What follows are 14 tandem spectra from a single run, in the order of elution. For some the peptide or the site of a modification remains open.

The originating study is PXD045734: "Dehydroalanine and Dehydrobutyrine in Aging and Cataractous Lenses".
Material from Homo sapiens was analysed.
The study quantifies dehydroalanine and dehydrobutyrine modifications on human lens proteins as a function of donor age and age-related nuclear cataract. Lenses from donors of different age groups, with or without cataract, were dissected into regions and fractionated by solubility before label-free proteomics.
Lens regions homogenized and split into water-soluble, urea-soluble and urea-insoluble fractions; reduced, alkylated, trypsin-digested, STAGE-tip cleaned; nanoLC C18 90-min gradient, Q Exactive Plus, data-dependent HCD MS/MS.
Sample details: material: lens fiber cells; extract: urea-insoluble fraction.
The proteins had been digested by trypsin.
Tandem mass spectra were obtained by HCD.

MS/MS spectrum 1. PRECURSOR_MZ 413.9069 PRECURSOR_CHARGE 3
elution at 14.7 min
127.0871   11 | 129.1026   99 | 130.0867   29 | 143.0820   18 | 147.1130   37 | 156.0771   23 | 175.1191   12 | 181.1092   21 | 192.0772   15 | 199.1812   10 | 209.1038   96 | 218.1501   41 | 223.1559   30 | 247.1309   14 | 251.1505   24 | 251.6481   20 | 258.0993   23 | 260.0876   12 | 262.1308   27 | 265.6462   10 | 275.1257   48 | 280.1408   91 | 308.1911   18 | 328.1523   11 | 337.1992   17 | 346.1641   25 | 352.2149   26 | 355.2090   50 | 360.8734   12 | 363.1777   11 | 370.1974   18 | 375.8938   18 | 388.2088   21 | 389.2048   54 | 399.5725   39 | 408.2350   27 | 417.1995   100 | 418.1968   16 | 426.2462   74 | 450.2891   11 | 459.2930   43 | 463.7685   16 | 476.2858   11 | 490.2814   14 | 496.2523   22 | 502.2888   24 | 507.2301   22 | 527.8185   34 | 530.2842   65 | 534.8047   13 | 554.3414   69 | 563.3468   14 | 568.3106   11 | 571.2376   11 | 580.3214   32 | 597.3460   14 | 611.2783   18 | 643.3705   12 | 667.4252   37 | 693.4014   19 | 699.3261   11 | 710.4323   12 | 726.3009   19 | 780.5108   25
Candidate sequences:
1. AAHHIIK(carb)AHAK: 90%
Precursor mass error: -0.6 ppm
Bonds covered: 9 of 10
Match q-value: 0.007
Measured neutral mass: 1238.699 Da
Order not fixed by the main ion series: none
Assigned peaks:
y1-H2O	129.1026
y1-NH3	130.0867
b2	143.0820
y1	147.1130
b4++	209.1038
y2	218.1501
int(HI-CO)	223.1559
int(HH-CO)	247.1309
int(HI)	251.1505
b3-H2O	262.1308
b5++	265.6462
int(HH)	275.1257
b3	280.1408
y3-H2O	337.1992
int(AHH)	346.1641
y3	355.2090
int(HHI)	388.2088
a4	389.2048
precursor-NH3+++	408.2350
b4	417.1995
y4	426.2462
a5	502.2888
b5	530.2842
y5-NH3	580.3214
y5	597.3460
b6	643.3705
y6-NH3	693.4014
y6	710.4323

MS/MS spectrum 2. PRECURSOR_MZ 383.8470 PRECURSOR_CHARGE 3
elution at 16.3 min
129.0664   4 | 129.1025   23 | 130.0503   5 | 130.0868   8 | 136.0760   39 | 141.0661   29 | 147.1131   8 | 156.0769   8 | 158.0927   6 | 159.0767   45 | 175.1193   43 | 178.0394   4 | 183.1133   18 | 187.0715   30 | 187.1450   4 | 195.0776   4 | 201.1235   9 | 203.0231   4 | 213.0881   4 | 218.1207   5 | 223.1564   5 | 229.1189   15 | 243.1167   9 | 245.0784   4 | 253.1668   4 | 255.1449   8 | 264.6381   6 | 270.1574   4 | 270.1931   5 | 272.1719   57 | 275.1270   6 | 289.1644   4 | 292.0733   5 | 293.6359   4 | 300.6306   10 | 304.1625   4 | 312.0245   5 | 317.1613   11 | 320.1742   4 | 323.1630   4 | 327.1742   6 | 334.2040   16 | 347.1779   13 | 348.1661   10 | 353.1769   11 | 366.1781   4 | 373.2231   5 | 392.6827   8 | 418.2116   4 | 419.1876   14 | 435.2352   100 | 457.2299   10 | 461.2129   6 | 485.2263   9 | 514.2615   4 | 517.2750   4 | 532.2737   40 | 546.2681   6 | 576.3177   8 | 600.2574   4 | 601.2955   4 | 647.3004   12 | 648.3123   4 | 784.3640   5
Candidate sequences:
1. EVHHDIRED: 99%
Precursor mass error: -1.6 ppm
Bonds covered: 5 of 8
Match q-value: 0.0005
Measured neutral mass: 1148.519 Da
Cleavage: one end was not made by the enzyme
Order not fixed by the main ion series: E1-V2, R7-D9
Assigned peaks:
a2	201.1235
b2	229.1189
b4-H2O++	243.1167
y2-H2O	245.0784
b5-H2O++	300.6306
b3-H2O	348.1661
b3	366.1781
y6++	392.6827
y3	419.1876
y7++	461.2129
b4-H2O	485.2263
y4-H2O	514.2615
y4	532.2737
b5-H2O	600.2574
y5	647.3004
y6	784.3640

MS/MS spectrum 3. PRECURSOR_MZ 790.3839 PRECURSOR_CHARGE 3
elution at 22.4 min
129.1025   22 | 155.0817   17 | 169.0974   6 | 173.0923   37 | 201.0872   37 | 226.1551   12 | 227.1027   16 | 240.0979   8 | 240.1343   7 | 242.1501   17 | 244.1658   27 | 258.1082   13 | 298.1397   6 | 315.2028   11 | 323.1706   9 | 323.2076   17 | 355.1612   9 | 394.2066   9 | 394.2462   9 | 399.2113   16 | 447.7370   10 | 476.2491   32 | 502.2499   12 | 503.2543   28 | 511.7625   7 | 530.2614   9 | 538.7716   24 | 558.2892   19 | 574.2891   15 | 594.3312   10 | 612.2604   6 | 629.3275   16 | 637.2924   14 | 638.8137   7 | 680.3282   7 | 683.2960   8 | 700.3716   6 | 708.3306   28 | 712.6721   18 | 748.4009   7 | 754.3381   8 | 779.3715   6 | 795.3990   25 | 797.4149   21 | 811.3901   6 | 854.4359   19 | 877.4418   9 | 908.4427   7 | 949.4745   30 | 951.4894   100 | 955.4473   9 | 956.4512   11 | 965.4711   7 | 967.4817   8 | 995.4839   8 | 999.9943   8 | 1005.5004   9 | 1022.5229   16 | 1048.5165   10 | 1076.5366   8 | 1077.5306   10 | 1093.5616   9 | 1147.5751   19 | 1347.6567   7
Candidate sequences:
1. AEQHGAPEQAAAGKSHGDLGGSYK at M+3: 55%
Measured neutral mass: 2368.130 Da (M+3 peak)
Assigned peaks:
y1-H2O	129.1025
a2	173.0923
b2	201.0872
y13++	638.8137
b15-H2O++	708.3306
y8-NH3	779.3715
y14	1347.6567

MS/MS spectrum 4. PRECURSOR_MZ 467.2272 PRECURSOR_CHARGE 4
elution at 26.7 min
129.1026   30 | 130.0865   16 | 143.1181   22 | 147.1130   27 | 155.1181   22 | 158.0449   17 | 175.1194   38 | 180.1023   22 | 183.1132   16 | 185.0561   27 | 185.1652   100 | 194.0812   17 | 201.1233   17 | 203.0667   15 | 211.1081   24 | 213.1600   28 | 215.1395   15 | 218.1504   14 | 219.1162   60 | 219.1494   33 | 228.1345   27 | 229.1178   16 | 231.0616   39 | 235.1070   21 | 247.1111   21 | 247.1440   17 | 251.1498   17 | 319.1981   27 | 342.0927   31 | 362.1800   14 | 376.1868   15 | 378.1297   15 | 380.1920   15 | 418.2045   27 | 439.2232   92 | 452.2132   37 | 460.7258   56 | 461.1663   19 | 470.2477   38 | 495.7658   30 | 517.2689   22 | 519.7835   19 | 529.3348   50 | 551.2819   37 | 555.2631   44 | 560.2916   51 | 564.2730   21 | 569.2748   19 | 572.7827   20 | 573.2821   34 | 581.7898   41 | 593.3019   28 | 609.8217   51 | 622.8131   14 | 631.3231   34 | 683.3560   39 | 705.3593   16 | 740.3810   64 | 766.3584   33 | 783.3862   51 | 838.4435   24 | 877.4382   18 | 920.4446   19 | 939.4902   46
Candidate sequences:
1. VQDDFVEIHGK(carb)HNER: 80%
Measured neutral mass: 1864.880 Da
Assigned peaks:
y1	175.1194
b2-NH3	211.1081
b2	228.1345
int(EIH-H2O)	362.1800
int(FVE)	376.1868
int(DDF)	378.1297
int(EIH)	380.1920
y3	418.2045
y7-NH3++	452.2132
y7++	460.7258
y8++	517.2689
y4	555.2631
y9-H2O++	572.7827
y9-NH3++	573.2821
y9++	581.7898
y10-NH3++	622.8131
y10++	631.3231
y6-NH3	766.3584
y6	783.3862
y7	920.4446

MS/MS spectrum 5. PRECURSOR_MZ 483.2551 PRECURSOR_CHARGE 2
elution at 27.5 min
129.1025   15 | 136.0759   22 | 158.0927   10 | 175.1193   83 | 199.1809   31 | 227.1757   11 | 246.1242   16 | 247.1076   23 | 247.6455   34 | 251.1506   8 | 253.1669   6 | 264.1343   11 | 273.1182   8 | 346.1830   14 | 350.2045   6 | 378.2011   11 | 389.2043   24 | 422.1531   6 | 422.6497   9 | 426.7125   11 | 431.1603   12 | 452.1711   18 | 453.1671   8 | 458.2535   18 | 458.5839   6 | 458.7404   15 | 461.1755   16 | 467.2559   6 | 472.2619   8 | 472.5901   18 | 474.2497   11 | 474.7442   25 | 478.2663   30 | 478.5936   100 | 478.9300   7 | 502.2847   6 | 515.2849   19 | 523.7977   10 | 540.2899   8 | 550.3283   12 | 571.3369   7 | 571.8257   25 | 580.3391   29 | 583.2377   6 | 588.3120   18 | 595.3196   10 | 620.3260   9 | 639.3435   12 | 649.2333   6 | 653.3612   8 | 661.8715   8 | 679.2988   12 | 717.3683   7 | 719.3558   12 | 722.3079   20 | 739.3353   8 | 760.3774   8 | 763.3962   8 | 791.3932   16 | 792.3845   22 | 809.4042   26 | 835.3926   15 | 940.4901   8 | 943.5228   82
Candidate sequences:
1. IIEIEGNR with a sodium ion in place of a proton (+21.982 Da); the site is not settled: 90%
Measured neutral mass: 964.496 Da
Assigned peaks:
y1-NH3	158.0927
y1	175.1193
a2	199.1809
b2	227.1757
y3	346.1830
a3	350.2045
b3	378.2011
y7++	426.7125
precursor-H2O++	474.2497
precursor-NH3++	474.7442
y5	588.3120
b5	620.3260
y6-NH3	722.3079
y6	739.3353
a7	763.3962
b7	791.3932
y7-NH3	835.3926

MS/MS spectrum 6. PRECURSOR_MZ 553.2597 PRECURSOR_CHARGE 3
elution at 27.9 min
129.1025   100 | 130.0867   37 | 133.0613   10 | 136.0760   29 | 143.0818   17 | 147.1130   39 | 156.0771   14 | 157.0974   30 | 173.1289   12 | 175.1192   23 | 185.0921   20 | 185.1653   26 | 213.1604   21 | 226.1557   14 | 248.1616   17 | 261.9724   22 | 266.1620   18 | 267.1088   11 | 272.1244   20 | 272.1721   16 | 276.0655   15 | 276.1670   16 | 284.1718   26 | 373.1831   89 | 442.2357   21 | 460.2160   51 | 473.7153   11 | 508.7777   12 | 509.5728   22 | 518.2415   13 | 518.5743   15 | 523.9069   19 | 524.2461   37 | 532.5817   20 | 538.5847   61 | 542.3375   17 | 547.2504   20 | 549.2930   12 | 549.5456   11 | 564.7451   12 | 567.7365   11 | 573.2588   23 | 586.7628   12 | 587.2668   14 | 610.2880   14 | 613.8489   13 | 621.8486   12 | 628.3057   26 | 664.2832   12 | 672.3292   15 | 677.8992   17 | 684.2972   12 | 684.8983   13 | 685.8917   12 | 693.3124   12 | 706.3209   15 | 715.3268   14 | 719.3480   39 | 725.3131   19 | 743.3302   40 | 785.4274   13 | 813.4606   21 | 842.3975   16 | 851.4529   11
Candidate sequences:
1. SPKEPETPTELYTK + a calcium ion in place of two protons (+37.947 Da) (site open): 75%
Measured neutral mass: 1656.757 Da
Assigned peaks:
y1-H2O	129.1025
y1-NH3	130.0867
Imm-Y	136.0760
y1	147.1130
b3++	157.0974
b2	185.0921
y2	248.1616
y13+++	524.2461
b10++	567.7365
y7	851.4529

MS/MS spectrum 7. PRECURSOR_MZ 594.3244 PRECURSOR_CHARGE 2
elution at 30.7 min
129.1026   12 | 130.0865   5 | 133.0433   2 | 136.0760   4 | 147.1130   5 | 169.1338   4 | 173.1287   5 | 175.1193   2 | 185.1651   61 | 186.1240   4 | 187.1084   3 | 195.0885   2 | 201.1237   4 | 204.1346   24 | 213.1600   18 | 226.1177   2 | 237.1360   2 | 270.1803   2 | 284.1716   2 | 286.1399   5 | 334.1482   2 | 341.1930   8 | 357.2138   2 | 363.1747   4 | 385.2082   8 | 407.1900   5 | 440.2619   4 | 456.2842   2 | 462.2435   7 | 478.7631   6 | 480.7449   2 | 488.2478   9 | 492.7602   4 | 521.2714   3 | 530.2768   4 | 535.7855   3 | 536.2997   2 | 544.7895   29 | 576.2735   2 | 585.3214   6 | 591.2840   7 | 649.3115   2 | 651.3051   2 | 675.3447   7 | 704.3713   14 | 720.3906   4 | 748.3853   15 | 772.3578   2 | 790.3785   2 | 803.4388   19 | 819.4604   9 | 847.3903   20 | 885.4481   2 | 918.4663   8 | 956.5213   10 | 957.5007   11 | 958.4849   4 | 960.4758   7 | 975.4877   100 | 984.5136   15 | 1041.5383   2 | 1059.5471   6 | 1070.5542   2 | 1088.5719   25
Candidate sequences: no confident match
Measured neutral mass: 1186.634 Da

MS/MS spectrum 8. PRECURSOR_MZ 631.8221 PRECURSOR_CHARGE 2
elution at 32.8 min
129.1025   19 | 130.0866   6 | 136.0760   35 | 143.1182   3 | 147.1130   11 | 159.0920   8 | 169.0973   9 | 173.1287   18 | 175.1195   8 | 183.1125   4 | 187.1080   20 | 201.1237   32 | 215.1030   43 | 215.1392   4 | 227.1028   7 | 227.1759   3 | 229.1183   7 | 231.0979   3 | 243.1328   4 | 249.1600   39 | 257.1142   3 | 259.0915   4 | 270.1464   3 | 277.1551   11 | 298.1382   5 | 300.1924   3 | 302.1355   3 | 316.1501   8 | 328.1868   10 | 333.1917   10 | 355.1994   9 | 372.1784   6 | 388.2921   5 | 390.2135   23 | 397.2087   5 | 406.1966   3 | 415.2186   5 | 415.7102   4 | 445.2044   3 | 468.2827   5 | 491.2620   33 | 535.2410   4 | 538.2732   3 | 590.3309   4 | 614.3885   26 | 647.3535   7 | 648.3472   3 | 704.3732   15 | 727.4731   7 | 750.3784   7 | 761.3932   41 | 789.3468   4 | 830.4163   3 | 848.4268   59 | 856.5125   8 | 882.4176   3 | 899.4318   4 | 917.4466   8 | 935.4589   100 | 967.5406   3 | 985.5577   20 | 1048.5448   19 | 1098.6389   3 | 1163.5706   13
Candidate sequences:
1. VDISSGGGVTGWK: 99%
Precursor mass error: -0.5 ppm
Bonds covered: 12 of 12
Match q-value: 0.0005
Measured neutral mass: 1261.630 Da
Cleavage: one end was not made by the enzyme
Order not fixed by the main ion series: none
Assigned peaks:
y1-H2O	129.1025
y1-NH3	130.0866
y1	147.1130
Imm-W	159.0920
int(IS-CO)	173.1287
int(IS-H2O)	183.1125
a2	187.1080
int(IS)	201.1237
b2	215.1030
int(DI)	229.1183
int(DIS-H2O)	298.1382
a3	300.1924
int(DIS)	316.1501
b3	328.1868
y2	333.1917
y3	390.2135
b4-H2O	397.2087
b4	415.2186
y9-H2O++	415.7102
y4	491.2620
y5	590.3309
y6	647.3535
y7	704.3732
y8	761.3932
y9-H2O	830.4163
y9	848.4268
y10-H2O	917.4466
y10	935.4589
y11	1048.5448
y12	1163.5706

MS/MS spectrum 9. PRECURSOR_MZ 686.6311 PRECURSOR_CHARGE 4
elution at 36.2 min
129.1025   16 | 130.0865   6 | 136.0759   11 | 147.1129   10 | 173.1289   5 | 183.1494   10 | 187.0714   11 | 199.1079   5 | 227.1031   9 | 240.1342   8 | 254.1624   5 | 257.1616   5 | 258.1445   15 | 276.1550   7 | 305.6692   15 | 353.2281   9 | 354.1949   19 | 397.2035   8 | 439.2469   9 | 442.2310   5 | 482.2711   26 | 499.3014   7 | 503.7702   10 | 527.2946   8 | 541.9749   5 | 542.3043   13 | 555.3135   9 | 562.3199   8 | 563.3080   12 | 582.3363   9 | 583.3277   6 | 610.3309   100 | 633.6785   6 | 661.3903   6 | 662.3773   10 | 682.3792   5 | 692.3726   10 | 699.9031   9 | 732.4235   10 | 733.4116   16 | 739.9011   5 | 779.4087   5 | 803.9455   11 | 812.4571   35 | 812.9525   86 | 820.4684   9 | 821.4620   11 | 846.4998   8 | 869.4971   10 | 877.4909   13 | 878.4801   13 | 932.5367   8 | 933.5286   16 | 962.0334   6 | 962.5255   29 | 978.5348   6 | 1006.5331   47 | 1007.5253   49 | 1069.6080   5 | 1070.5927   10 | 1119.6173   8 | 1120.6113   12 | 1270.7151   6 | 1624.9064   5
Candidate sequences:
1. RPVEQPLGEIPEKSLHSIAVSSIQ(deam)K: 90%
Precursor mass error: +1.3 ppm
Bonds covered: 19 of 24
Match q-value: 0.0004
Measured neutral mass: 2742.495 Da
Order not fixed by the main ion series: R1-P2, P11-E12, S14-L15, S21-I23
Assigned peaks:
y1-H2O	129.1025
y1-NH3	130.0865
y1	147.1129
int(GE)	187.0714
int(PE-CO)	199.1079
int(PE)	227.1031
b2	254.1624
y2-H2O	258.1445
y2	276.1550
b5++	305.6692
b3	353.2281
b6++	354.1949
b8++	439.2469
int(PEKS)	442.2310
b4	482.2711
b9++	503.7702
y15+++	542.3043
int(PEKSL)	555.3135
y5	563.3080
a5	582.3363
y11-H2O++	583.3277
b5	610.3309
y6	662.3773
precursor-NH3++++	682.3792
int(PEKSLH)	692.3726
y13++	699.9031
y7	733.4116
y15-H2O++	803.9455
y15++	812.9525
b7	820.4684
y8	846.4998
y16++	869.4971
b8	877.4909
y9	933.5286
y18++	962.5255
a9	978.5348
b9	1006.5331
y10	1070.5927
b10	1119.6173
y12	1270.7151
y15	1624.9064

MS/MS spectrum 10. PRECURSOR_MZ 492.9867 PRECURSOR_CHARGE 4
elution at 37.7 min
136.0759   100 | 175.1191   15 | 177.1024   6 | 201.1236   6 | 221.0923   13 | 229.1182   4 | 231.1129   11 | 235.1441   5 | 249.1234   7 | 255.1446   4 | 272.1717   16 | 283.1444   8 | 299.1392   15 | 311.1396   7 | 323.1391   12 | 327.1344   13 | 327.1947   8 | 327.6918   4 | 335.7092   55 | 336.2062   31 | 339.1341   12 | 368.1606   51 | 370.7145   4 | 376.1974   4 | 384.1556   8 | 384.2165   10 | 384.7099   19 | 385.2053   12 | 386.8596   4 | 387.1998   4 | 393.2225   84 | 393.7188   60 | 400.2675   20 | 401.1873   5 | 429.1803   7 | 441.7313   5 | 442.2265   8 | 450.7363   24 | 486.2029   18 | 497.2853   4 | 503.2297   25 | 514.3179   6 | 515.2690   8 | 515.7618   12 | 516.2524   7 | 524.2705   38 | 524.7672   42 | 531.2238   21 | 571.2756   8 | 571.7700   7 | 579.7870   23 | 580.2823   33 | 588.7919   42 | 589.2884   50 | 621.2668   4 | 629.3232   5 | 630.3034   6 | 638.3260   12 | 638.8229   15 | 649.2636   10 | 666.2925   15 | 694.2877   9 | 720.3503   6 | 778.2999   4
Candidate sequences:
1. YGFYYVEFN(deam)DRNKPR: 95%
Precursor mass error: +0.5 ppm
Bonds covered: 12 of 14
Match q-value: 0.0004
Measured neutral mass: 1967.918 Da
Order not fixed by the main ion series: Y1-G2, R11-N12
Assigned peaks:
Imm-Y	136.0759
y1	175.1191
int(VE-CO)	201.1236
b2	221.0923
int(VE)	229.1182
y2-NH3	255.1446
y2	272.1717
int(FY-CO)	283.1444
int(YY-CO)	299.1392
int(FY)	311.1396
int(YY)	327.1344
y5-NH3++	327.1947
y5++	335.7092
b3	368.1606
y6-H2O++	384.2165
y6-NH3++	384.7099
y6++	393.2225
y3	400.2675
y7-H2O++	441.7313
y7-NH3++	442.2265
y7++	450.7363
y4-NH3	497.2853
a4	503.2297
y8-H2O++	515.2690
y8-NH3++	515.7618
y8++	524.2705
y8++ M+1	524.7672
b4	531.2238
y9-H2O++	579.7870
y9-NH3++	580.2823
y9++	588.7919
y9++ M+1	589.2884
y10-H2O++	629.3232
y10++	638.3260
y10++ M+1	638.8229
a5	666.2925
b5	694.2877

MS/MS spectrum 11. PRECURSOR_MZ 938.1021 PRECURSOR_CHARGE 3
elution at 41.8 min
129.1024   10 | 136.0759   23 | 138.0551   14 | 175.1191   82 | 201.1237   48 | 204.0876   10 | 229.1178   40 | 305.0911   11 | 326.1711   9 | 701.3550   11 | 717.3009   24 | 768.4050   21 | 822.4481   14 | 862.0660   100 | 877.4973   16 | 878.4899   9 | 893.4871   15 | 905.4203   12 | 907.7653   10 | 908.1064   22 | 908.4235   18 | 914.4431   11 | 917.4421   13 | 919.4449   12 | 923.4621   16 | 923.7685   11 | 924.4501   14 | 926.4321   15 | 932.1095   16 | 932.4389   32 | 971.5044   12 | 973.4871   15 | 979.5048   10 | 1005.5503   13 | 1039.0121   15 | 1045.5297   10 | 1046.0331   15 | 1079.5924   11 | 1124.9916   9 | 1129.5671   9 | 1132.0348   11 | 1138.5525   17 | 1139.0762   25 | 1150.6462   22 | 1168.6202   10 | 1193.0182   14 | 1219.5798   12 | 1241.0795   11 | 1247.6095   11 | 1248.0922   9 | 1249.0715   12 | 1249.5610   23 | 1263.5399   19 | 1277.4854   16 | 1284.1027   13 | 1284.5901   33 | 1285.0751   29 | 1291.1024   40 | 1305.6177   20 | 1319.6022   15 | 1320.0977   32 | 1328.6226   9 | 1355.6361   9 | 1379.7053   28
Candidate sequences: unidentified
Measured neutral mass: 2811.284 Da

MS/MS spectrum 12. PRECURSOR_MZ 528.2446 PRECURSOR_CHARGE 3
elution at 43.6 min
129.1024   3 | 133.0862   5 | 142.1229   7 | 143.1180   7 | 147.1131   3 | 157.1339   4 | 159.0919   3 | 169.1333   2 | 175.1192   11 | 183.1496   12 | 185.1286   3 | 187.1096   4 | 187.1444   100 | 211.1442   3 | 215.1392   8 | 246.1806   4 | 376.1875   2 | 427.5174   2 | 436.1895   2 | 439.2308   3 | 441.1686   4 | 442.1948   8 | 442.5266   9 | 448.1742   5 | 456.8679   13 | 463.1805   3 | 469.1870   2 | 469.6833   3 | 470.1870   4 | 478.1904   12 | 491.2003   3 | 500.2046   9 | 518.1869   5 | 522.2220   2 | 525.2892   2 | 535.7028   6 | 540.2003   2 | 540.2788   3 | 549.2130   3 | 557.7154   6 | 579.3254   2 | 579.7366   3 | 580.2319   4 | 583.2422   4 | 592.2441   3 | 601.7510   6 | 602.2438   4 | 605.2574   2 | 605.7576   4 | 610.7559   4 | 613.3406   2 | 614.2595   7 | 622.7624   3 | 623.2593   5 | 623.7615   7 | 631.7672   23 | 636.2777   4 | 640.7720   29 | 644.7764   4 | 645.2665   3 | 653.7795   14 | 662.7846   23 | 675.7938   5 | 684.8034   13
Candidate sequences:
1. TIPIDGNFFTYTR plus a calcium ion in place of two protons (+37.947 Da), site not determined: 45%
Measured neutral mass: 1581.712 Da
Assigned peaks:
y1	175.1192
a2	187.1444
b2	215.1392
y3	439.2308
y11+++	456.8679
y4	540.2788
y9++	579.7366
y10++	636.2777
y11-H2O++	675.7938
y11++	684.8034

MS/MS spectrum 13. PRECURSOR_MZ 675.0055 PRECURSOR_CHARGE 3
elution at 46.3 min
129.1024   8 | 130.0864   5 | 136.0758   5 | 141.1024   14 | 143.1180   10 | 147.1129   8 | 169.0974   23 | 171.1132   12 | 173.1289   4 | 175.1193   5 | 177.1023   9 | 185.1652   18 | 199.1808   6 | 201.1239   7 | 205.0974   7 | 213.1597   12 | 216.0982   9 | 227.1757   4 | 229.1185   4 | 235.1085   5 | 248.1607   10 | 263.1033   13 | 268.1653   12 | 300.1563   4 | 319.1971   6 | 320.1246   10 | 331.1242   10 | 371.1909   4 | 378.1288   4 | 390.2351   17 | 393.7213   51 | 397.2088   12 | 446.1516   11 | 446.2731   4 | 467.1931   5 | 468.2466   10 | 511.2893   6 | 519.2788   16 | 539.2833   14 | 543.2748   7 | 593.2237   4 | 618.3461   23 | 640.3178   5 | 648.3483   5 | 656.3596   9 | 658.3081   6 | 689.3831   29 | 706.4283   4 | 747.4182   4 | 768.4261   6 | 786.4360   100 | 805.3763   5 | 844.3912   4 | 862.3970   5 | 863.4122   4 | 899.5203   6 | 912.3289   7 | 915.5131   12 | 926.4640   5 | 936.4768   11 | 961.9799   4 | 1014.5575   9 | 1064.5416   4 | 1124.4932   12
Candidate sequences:
1. LVSQDN(deam)FGFDLPAVEAATK: 85%
2. LVSQ(deam)DNFGFDLPAVEAATK: 10%
Precursor mass error: +0.0 ppm
Bonds covered: 14 of 18
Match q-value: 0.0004
Measured neutral mass: 2021.995 Da
Order not fixed by the main ion series: L1-V2, S3-D5, F9-D10
Assigned peaks (first sequence):
y1-H2O	129.1024
y1-NH3	130.0864
int(PA-CO)	141.1024
int(AV-CO)	143.1180
y1	147.1129
int(PA)	169.0974
int(AV)	171.1132
int(FG-CO)	177.1023
a2	185.1652
int(DL-CO)	201.1239
int(FG)	205.0974
b2	213.1597
int(SQ)	216.0982
int(DL)	229.1185
int(N(deam)F-CO)	235.1085
y2	248.1607
int(N(deam)F)	263.1033
int(PAV)	268.1653
int(AVE)	300.1563
y3	319.1971
int(N(deam)FG)	320.1246
int(SQD)	331.1242
int(AVEA)	371.1909
int(DN(deam)F)	378.1288
y4	390.2351
y8++	393.7213
int(DLPA)	397.2088
int(SQDN(deam))	446.1516
int(N(deam)FGF)	467.1931
int(PAVEA)	468.2466
y5	519.2788
int(PAVEAA)	539.2833
b5	543.2748
y6	618.3461
b6	658.3081
y7	689.3831
y8-H2O	768.4261
y8	786.4360
b7	805.3763
b8-H2O	844.3912
b8	862.3970
y9	899.5203
b10	1124.4932

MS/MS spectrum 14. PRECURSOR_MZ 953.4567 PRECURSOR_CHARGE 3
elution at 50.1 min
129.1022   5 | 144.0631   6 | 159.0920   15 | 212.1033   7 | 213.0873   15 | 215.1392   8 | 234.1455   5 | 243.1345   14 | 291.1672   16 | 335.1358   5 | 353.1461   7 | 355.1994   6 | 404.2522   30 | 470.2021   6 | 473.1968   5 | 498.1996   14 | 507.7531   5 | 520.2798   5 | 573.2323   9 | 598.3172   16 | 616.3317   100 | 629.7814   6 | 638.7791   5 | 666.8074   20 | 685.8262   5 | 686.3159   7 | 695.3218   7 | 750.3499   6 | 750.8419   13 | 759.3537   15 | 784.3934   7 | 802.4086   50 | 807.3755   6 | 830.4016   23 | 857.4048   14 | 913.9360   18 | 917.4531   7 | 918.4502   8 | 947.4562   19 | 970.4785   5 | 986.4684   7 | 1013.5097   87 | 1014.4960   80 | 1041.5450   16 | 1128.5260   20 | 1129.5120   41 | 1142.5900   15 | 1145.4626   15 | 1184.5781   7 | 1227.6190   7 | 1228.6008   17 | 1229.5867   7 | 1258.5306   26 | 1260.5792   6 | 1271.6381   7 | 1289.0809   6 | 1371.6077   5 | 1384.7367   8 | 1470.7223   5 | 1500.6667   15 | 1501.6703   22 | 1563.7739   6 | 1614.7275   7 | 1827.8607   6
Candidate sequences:
1. QGPSYQN(deam)DRDLIELVDPN(deam)WPDLGSK: 35%
2. QGPSYQ(deam)NDRDLIELVDPN(deam)WPDLGSK: 25%
3. Q(deam)GPSYQN(deam)DRDLIELVDPNWPDLGSK: 10%
4. QGPSYQ(deam)N(deam)DRDLIELVDPNWPDLGSK: 10%
Measured neutral mass: 2857.348 Da
Assigned peaks (first sequence):
y1-H2O	129.1022
Imm-W	159.0920
int(DP)	213.0873
int(IE-CO)	215.1392
y2	234.1455
int(IE)	243.1345
y3	291.1672
b4-NH3	353.1461
y4	404.2522
y9++	507.7531
b10-NH3++	573.2323
y6-H2O	598.3172
y6	616.3317
b11-NH3++	629.7814
b12-H2O++	685.8262
b12-NH3++	686.3159
b13-H2O++	750.3499
b13-NH3++	750.8419
b13++	759.3537
y7-H2O	784.3934
y7	802.4086
b14-NH3++	807.3755
b16-H2O++	913.9360
y8	917.4531
y8 M+1	918.4502
precursor-H2O+++	947.4562
y9	1014.4960
y10	1129.5120
b10-NH3	1145.4626
y11	1228.6008
b11-NH3	1258.5306
b12-NH3	1371.6077
y13	1470.7223
b13-NH3	1500.6667
b13-NH3 M+1	1501.6703
b16-NH3	1827.8607